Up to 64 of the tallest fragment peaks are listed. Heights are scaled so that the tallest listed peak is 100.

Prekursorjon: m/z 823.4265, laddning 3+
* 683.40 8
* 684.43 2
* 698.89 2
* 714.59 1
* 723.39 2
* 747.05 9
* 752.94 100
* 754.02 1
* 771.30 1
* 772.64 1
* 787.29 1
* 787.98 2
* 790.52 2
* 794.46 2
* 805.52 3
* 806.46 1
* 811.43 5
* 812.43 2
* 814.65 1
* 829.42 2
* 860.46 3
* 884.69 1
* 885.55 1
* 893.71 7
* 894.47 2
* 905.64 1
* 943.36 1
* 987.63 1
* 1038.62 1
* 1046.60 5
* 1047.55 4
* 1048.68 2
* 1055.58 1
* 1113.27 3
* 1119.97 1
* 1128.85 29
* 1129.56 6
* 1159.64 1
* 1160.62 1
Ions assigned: y6 at 683.40, y7 at 811.43, y20(2+) at 1128.85, y20(3+) at 752.94, b16(2+) at 893.71, b20(2+) at 1113.27, y7-NH3 at 794.46, y20-H2O(3+) or y20-NH3(3+) at 747.05, y6 M+1 at 684.43, y7 M+1 at 812.43
ID: VLPDAYNEAVKETNIQPVDQPK (prob. 90%)
Formula: C109H174N28O37; Intensity explained: 75%; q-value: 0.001; Precursor neutral mass: 2467.258 Da

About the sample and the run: Cleavage enzyme: trypsin. Precursors were fragmented using CID; instrument: LTQ Orbitrap Velos. Fragment m/z values are accurate only to about 0.5.